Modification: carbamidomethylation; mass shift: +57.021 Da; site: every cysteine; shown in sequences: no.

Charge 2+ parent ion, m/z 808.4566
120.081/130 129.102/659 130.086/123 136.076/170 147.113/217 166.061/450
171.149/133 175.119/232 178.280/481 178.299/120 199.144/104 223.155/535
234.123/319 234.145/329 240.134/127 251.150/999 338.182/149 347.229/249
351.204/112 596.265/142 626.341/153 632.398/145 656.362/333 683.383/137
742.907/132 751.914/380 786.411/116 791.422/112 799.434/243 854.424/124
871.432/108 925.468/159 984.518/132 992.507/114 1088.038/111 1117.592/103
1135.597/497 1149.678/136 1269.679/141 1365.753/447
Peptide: IHSEEKFIATLLSK
Confidence in the match: 99%
Mods: none | Molecular formula: C74H122N18O22 | Matched intensity: 57% | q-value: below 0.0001 | Protein: Serine/threonine-protein kinase 31 (Stk31, Q99MW1) | Taxon: Mus musculus | Precursor neutral mass: 1614.899 Da | Stretches of unproven order: K6-F7, A9-L11
Ions assigned:
251.150	b_2
129.102	y_1-H2O
223.155	a_2
1365.753	y_12
751.914	y_13 2+
234.145	y_2
347.229	y_3
147.113	y_1
626.341	b_11-H2O 2+
338.182	b_3
632.398	y_6
596.265	b_5
1269.679	b_11
683.383	y_12 2+
1149.678	y_10
742.907	y_13-H2O 2+
984.518	b_8
120.081	Imm-F
130.086	y_1-NH3
871.432	b_7

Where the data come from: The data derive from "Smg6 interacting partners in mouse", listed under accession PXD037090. Source organism: Mus musculus. Recorded for this sample: material: chromatoid body from testis; genotype: control (Smg6 floxed, Ngn3-Cre negative); extract: DDX4 immunoprecipitation (chromatoid body isolation). The protease used was trypsin. Spectra from LTQ Orbitrap Elite, fragmentation method HCD.